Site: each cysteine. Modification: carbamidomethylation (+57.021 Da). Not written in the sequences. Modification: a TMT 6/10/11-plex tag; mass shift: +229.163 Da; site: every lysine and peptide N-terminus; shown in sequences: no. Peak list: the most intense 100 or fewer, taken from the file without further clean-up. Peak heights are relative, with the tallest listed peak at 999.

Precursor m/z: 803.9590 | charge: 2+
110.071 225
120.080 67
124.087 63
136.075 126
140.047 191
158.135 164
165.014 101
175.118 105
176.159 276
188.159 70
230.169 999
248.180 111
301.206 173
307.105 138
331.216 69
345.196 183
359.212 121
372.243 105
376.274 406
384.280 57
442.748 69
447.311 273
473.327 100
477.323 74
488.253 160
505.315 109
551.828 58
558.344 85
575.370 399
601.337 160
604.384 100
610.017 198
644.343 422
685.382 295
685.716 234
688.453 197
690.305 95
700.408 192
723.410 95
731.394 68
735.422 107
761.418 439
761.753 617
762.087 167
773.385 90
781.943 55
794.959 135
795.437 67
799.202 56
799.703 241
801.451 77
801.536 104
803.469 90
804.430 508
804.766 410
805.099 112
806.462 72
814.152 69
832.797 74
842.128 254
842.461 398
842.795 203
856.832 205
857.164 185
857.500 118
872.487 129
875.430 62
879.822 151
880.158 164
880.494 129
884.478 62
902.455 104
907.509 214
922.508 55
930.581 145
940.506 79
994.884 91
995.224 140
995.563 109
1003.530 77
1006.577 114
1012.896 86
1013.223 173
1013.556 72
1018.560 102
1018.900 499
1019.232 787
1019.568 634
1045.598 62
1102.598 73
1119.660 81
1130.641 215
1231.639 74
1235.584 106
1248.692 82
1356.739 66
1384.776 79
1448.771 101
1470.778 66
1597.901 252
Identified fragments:
| m/z | ion |
|---|---|
| 376.274 | y1 |
| 505.315 | y2 |
| 604.384 | y3 |
| 735.422 | y4 |
| 806.462 | y5 |
| 907.509 | y6 |
| 1006.577 | y7 |
| 1119.660 | y8 |
| 1248.692 | y9 |
| 359.212 | b1 |
| 488.253 | b2 |
| 601.337 | b3 |
| 700.408 | b4 |
| 801.451 | b5 |
| 872.487 | b6 |
| 1003.530 | b7 |
| 1102.598 | b8 |
| 1231.639 | b9 |
| 331.216 | a1 |
| 795.437 | precursor-NH3(2+) |
| 230.169 | cleaved tag |
Leading candidate: EELVTAMVEK
Reliability: near certain
Lower-ranked matches: none found
Modifications: only the fixed ones
Chemical formula: C65[13C]8H125N13[15N]2O22S
Calculated mass: 1605.9053 Da
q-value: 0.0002
Source protein: Coronin (NEMVEDRAFT_v1g157985, A7RFP3)
Neutral mass: 1605.903 Da
Order not fixed by the main ion series: none

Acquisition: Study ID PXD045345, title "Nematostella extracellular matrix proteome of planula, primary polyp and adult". Species of origin: Nematostella vectensis. Experimental condition: material: decellularized mesoglea (extracellular matrix). Proteins were proteolysed with trypsin. The spectra were recorded on Q Exactive.